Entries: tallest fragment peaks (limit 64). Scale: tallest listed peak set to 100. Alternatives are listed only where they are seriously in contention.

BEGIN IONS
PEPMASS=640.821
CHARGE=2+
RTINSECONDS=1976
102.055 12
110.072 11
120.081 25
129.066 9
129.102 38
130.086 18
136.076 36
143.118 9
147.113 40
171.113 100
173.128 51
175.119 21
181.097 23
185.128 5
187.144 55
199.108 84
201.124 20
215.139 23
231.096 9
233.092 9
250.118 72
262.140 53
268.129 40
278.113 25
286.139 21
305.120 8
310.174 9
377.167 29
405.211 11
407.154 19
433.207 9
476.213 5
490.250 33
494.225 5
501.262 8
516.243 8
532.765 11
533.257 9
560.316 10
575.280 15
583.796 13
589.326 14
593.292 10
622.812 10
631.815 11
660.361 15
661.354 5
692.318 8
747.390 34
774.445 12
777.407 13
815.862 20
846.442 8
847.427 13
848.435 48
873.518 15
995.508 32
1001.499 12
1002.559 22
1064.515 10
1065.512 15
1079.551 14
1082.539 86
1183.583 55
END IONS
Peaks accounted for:
mz,ion
120.081,Imm-F
129.102,y_1-18
130.086,y_1-17
147.113,y_1
171.113,a_2
181.097,b_2-18
199.108,b_2
262.140,y_2
268.129,b_3-18
286.139,b_3
377.167,y_3
405.211,a_4
433.207,b_4
490.250,y_4
516.243,b_5-18
532.765,y_10-18^2+
533.257,y_10-17^2+
589.326,y_5
631.815,precursor-18^2+
660.361,y_6
692.318,b_7
747.390,y_7
848.435,y_8
995.508,y_9
1001.499,b_10-18
1064.515,y_10-18
1065.512,y_10-17
1082.539,y_10
1183.583,y_11
Suggested sequence: PTSFTSAVIDDK - 0.99
Chemical formula: C56H89N13O21
Calculated monoisotopic mass: 1279.6296 Da
Intensity explained: 60%
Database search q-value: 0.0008
Source protein: Multifunctional fusion protein (PSYICH_LOCUS15693, A0A9P0GGQ2)
Taxon: Psylliodes chrysocephalus
Neutral mass: 1279.627 Da
Residues whose order the peaks leave open: none

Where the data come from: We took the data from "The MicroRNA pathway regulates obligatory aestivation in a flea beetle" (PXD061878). This one is from Psylliodes chrysocephalus. Recorded for this sample: material: whole body, adult females (pool of 4). Digestion of the proteins employed trypsin. Instrument: Q Exactive (fragmentation by HCD).